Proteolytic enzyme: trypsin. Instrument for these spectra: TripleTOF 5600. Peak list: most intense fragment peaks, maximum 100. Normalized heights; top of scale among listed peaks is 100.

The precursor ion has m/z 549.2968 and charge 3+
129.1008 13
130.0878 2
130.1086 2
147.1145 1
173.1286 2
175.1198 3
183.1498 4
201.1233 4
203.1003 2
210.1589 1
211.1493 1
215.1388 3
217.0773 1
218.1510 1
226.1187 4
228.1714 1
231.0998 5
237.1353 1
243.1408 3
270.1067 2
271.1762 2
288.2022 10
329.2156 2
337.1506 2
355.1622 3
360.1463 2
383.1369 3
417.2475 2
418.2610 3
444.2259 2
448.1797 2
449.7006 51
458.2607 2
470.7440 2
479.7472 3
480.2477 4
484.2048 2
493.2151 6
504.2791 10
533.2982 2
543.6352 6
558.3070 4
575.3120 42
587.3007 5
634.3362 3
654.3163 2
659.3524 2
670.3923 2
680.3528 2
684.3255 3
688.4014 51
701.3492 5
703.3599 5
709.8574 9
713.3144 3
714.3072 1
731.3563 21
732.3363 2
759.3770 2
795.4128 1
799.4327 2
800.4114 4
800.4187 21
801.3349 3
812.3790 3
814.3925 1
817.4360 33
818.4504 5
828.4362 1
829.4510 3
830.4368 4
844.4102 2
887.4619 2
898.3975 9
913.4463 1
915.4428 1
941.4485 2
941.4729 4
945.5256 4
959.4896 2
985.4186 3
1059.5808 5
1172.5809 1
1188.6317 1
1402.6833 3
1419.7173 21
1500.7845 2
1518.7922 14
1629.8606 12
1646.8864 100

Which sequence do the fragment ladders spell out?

With m/z 549.2968 and charge 3+, the precursor has a neutral mass of 1644.869 Da.

y series read C-terminus first; origin at water plus a proton (19.018):
y1 175.1198: +156.1020 = R
y2 288.2022: +113.0824 = L/I
y3 417.2475: +129.0453 = E
y4 504.2791: +87.0316 = S
y5 575.3120: +71.0329 = A
y6 688.4014: +113.0894 = L/I
y7 817.4360: +129.0346 = E
y8 945.5256: +128.0896 = K
y9 1059.5808: +114.0552 = N
y10 1188.6317: +129.0509 = E
Last y -> MH+ (whole peptide): 457.24 = a gap, left open

b series (read from the N-terminus; start 1.007, a proton):
b2 228.1714: +227.1641 = possibly K + V
b3 329.2156: +101.0442 = T
b4 458.2607: +129.0451 = E
b5 587.3007: +129.0400 = E
b6 701.3492: +114.0485 = N
b7 829.4510: +128.1018 = K

Combined: [227.1641 Da]TEENKELASELR. These steps give only the mass of each gap. Mass does not tell L from I, so L stands for either.

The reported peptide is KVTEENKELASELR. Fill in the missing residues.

Gap 227.1641 -> KV (227.163)
The peptide's calculated mass is 1644.868 Da.

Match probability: 0.99
Fragment annotation: y1+ 175.1198; b2-H2O+ 210.1589; b2+ 228.1714; y2-NH3+ 271.1762; y2+ 288.2022; b3+ 329.2156; y3+ 417.2475; b4+ 458.2607; b8-H2O++ 470.7440; b8++ 479.7472; y4+ 504.2791; y5+ 575.3120; b5+ 587.3007; y6-H2O+ 670.3923; b6-NH3+ 684.3255; y6+ 688.4014; b6+ 701.3492; y12++ 709.8574; y7-H2O+ 799.4327; y7-NH3+ 800.4114; y7+ 817.4360; b7+ 829.4510; b8-NH3+ 941.4485; y8+ 945.5256; y9+ 1059.5808; y10+ 1188.6317